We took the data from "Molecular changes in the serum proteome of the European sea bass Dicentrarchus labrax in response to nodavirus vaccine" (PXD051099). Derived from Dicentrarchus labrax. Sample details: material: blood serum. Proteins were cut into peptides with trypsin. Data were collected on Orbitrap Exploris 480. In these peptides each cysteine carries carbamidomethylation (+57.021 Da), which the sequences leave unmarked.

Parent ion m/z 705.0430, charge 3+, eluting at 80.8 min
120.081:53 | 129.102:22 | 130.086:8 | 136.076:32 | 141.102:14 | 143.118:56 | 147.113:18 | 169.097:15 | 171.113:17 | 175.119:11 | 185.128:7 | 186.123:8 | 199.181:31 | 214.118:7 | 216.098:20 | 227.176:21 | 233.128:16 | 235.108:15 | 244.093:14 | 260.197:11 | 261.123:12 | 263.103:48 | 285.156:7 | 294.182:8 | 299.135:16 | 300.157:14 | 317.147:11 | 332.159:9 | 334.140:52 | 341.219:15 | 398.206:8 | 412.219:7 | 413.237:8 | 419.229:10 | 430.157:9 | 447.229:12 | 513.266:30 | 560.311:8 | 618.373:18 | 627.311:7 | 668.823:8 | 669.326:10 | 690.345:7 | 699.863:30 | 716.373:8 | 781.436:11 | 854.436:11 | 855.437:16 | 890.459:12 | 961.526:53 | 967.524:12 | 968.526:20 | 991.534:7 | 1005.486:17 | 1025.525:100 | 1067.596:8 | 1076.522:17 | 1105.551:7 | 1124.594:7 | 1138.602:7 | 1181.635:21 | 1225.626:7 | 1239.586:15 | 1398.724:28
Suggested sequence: FDALLITNTVPM[+15.9949]YPAFKR (confidence 0.99)
Modifications: oxidation on M12
Calculated mass: 2112.1078 Da
Error: -0.3 ppm
Backbone bonds with an ion: 9 of 17
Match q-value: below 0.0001
Stretches of unproven order: F1-D2, I6-T9, P11-M12, P14-K17
Peak identities: {"175.119": "y1+", "618.373": "y5+", "781.436": "y6+", "1025.525": "y8+", "513.266": "y8++", "1124.594": "y9+", "263.103": "b2+", "334.140": "b3+", "447.229": "b4+", "560.311": "b5+", "961.526": "y8-CH4SO+", "235.108": "a2+", "419.229": "a4+", "299.135": "TNT-H2O internal", "300.157": "DAL internal", "317.147": "TNT internal", "332.159": "YPA internal", "412.219": "NTVP internal", "413.237": "DALL internal", "120.081": "imm. F", "136.076": "imm. Y"}